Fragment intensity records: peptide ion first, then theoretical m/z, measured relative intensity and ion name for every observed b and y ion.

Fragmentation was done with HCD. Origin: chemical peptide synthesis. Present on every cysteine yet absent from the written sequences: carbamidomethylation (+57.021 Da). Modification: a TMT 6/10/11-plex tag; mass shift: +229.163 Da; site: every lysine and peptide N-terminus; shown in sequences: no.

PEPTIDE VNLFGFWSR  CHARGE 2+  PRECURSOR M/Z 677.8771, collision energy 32
    1026.516 <999> y8
    907.524 <959> b6
    329.239 <619> b1
    175.119 <529> y1
    760.456 <490> b5
    799.389 <340> y6
    703.434 <330> b4
    556.366 <320> b3
    443.282 <310> b2
    1093.603 <300> b7
    1180.635 <280> b8
    652.320 <210> y5
    912.473 <190> y7
    262.151 <90> y2
    448.230 <90> y3
    595.299 <30> y4

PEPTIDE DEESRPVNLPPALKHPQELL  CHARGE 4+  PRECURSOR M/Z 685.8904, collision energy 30
    714.741 <999> b15³⁺
    669.054 <490> b14³⁺
    599.340 <170> y5
    635.335 <110> b9²⁺
    423.711 <90> b5²⁺
    603.282 <80> b3
    713.426 <70> y17³⁺
    578.793 <40> b8²⁺
    767.907 <40> b12²⁺
    345.197 <30> b1
    824.449 <30> b13²⁺
    474.240 <20> b2
    789.778 <20> b17³⁺
    832.792 <20> b18³⁺
    245.186 <10> y2
    547.332 <10> y7²⁺
    683.862 <10> b10²⁺
    756.441 <10> y18³⁺
    799.455 <10> y19³⁺
    948.069 <10> y15²⁺

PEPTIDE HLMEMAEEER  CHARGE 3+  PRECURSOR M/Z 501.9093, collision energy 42
    367.229 <999> b1
    480.313 <699> b2
    175.119 <340> y1
    633.284 <290> y5
    304.162 <180> y2
    562.247 <170> y4
    611.354 <160> b3
    764.324 <160> y6
    433.204 <150> y3
    740.396 <140> b4
    370.702 <120> b4²⁺
    240.660 <110> b2²⁺
    893.367 <80> y7
    184.118 <60> b1²⁺
    306.180 <40> b3²⁺
    871.437 <10> b5
    1024.407 <10> y8

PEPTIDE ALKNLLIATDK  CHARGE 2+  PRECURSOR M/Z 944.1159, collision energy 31
    376.276 <999> y1
    1511.956 <579> b10
    1224.844 <330> b7
    663.387 <320> y4
    776.472 <250> y5
    1111.760 <250> b6
    771.549 <190> b3
    998.676 <180> b5
    756.482 <170> b10²⁺
    794.016 <170> y10²⁺
    592.350 <160> y3
    889.556 <160> y6
    1295.881 <160> b8
    1116.683 <150> y8
    885.592 <120> b4
    491.303 <100> y2
    301.207 <80> b1
    414.291 <80> b2
    737.474 <80> y9²⁺
    1002.640 <70> y7
    1396.929 <70> b9
    1473.940 <70> y9
    612.926 <60> b7²⁺
    556.384 <50> b6²⁺
    648.444 <50> b8²⁺
    698.968 <30> b9²⁺
    499.842 <20> b5²⁺

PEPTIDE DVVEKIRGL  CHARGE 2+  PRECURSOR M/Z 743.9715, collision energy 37
    571.877 <999> y8²⁺
    345.197 <874> b1
    444.266 <416> b2
    649.913 <389> b7²⁺
    1142.746 <375> y8
    515.321 <305> b5²⁺
    543.334 <305> b3
    672.377 <250> b4
    815.566 <222> y5
    1043.677 <194> y7
    408.287 <180> y5²⁺
    944.609 <166> y6
    458.309 <97> y4
    522.342 <97> y7²⁺
    678.424 <83> b8²⁺
    132.102 <42> y1
    472.808 <42> y6²⁺

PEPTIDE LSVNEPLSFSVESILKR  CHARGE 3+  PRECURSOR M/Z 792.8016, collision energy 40
    772.440 <999> b5
    643.398 <430> b4
    430.286 <310> b2
    343.254 <280> b1
    175.119 <240> y1
    529.355 <240> b3
    802.982 <240> y12²⁺
    1160.720 <230> y8
    845.577 <210> y5
    974.620 <210> y6
    1394.820 <160> y10
    423.292 <140> y5²⁺
    1604.957 <140> y12
    1073.688 <120> y7
    1307.788 <120> y9
    982.577 <110> b7
    645.461 <80> y3
    697.914 <80> y10²⁺
    1069.609 <80> b8
    869.493 <70> b6
    1101.643 <70> b16²⁺
    580.864 <60> y8²⁺
    532.377 <50> y2
    654.398 <50> y9²⁺
    758.545 <50> y4
    924.525 <50> y14²⁺
    1017.575 <50> y16²⁺
    537.348 <40> y7²⁺
    754.456 <40> y11²⁺
    1507.905 <40> y11
    487.813 <30> y6²⁺
    1303.710 <30> b10
    323.234 <20> y3²⁺
    379.776 <20> y4²⁺
    867.504 <20> y13²⁺
    974.059 <20> y15²⁺
    1216.677 <20> b9
    1848.043 <20> y14
    1402.778 <10> b11
    1531.821 <10> b12
    1618.853 <10> b13
    1734.000 <10> y13

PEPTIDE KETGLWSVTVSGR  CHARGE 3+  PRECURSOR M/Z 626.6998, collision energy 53
    175.119 <999> y1
    437.774 <679> b4²⁺
    358.739 <420> b2²⁺
    494.316 <340> b5²⁺
    409.263 <300> b3²⁺
    319.172 <260> y3
    519.289 <240> y5
    705.389 <220> y7
    232.140 <200> y2
    587.428 <200> b1
    294.218 <180> b1²⁺
    418.241 <180> y4
    874.540 <140> b4
    618.357 <120> y6
    716.471 <100> b2
    987.624 <100> b5
    587.355 <60> b6²⁺
    817.518 <60> b3
    630.871 <40> b7²⁺
    891.468 <40> y8

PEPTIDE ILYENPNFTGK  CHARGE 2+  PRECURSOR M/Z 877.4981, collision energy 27
    892.509 <999> y6
    343.254 <929> b1
    862.487 <849> b5
    456.338 <749> b2
    748.444 <609> b4
    619.402 <450> b3
    1006.552 <390> y7
    433.297 <340> y2
    534.345 <300> y3
    1298.658 <280> y9
    1411.742 <270> y10
    1135.594 <230> y8
    376.276 <160> y1
    681.413 <120> y4
    795.456 <90> y5
    1220.651 <80> b8
    1073.583 <60> b7
    1321.699 <60> b9
    706.375 <50> y10²⁺
    446.758 <30> y6²⁺
    959.540 <30> b6
    1378.720 <30> b10
    503.780 <20> y7²⁺

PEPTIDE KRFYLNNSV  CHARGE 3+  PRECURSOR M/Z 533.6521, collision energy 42
    640.898 <999> b6²⁺
    697.919 <460> b7²⁺
    583.876 <300> b5²⁺
    118.086 <270> y1
    205.118 <270> y2
    527.334 <260> b4²⁺
    372.268 <120> b2²⁺
    445.802 <80> b3²⁺
    294.218 <20> b1²⁺
    587.428 <20> b1
    1280.788 <10> b6